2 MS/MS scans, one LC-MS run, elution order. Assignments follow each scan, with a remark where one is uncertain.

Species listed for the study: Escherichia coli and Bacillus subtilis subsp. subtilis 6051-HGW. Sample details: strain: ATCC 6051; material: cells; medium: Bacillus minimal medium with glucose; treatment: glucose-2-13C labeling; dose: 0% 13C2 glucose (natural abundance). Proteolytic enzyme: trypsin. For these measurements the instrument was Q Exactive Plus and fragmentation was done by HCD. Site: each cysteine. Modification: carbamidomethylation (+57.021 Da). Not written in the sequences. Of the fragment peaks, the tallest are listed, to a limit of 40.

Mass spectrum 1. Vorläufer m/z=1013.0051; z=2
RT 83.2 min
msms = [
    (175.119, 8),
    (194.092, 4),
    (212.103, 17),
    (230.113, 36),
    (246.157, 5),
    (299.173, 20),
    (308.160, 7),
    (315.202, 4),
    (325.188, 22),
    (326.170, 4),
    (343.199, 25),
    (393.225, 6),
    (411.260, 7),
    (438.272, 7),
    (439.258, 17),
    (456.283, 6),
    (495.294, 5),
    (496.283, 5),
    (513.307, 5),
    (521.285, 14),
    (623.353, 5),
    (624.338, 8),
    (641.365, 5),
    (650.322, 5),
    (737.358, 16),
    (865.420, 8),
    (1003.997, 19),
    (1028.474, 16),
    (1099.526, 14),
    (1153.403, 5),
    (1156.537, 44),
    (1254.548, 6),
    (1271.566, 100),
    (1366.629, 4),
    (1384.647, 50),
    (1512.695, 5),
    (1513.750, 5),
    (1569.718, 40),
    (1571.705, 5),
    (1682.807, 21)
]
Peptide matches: not identified

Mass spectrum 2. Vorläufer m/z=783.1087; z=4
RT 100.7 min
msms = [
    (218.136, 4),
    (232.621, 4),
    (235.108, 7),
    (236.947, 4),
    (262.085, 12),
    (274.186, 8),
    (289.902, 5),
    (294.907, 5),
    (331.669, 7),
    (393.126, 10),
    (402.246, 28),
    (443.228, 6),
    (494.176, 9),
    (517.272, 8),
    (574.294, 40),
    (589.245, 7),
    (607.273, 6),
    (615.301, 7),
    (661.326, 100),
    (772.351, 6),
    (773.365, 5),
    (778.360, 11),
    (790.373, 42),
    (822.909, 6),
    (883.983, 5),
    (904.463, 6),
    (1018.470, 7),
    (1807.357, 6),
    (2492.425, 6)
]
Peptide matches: {"M[Oxidation]NMTINEDALNWYKEELDLESGDQVR": "75%", "MNM[Oxidation]TINEDALNWYKEELDLESGDQVR": "15%"}
The site of the modification is ambiguous.
Explained peaks for the leading candidate: 262.09 (b2); 274.19 (y2); 393.13 (b3); 402.25 (y3); 443.23 (y8-H2O^2+); 494.18 (b4); 517.27 (y4); 574.29 (y5); 589.25 (b5-H2O); 661.33 (y6); 772.35 (y7-H2O); 790.37 (y7); 1018.47 (y9)